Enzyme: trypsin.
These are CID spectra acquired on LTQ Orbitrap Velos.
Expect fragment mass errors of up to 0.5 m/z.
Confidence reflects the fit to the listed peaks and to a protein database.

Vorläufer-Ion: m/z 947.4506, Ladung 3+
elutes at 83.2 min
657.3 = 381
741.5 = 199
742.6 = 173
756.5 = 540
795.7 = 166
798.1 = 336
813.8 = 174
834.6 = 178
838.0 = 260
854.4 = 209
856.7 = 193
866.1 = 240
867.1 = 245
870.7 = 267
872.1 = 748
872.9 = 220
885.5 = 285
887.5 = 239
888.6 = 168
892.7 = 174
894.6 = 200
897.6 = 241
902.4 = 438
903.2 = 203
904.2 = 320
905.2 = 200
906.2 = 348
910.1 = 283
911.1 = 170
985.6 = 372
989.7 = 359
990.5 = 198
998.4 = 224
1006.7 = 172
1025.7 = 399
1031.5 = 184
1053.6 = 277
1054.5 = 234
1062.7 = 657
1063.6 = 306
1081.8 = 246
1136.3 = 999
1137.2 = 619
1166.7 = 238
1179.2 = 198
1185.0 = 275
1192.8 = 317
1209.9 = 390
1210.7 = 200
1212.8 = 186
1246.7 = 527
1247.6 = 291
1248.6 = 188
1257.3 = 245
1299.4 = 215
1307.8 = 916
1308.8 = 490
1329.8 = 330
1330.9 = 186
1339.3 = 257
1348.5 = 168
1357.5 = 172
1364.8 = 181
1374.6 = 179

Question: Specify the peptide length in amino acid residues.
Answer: 23 residues in total.

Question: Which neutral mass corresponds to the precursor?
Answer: In daltons, 2839.330, from (m/z − 1.00728) × 3.

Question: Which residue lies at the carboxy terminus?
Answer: It is lysine (K).

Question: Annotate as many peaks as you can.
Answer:
756.5,y12++
798.1,b13++
838.0,y13++
854.4,b7
872.1,y21+++
885.5,y7-NH3 or y14-H2O++
894.6,y14++
902.4,y7
903.2,y7 13C
910.1,y22+++
1031.5,y8
1053.6,b9
1054.5,b9 13C
1062.7,y17++
1136.3,y18++
1166.7,b10
1192.8,y19++
1209.9,b20++
1246.7,y10
1247.6,y10 13C
1257.3,y20++
1307.8,y21++
1329.8,b11
1330.9,b11 13C
1374.6,y11

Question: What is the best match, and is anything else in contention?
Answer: ILTEIFHQALYHQSQESYNDFEK (confidence 0.90)

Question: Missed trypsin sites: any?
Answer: Zero missed sites.

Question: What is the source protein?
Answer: Lipoprotein (mhp466, Q600I9, Mesomycoplasma hyopneumoniae), residues 644 to 666.

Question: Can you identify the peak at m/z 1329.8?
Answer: m/z 1329.8 corresponds to b11, i.e. the first 11 residues (ILTEIFHQALY), charge 1+.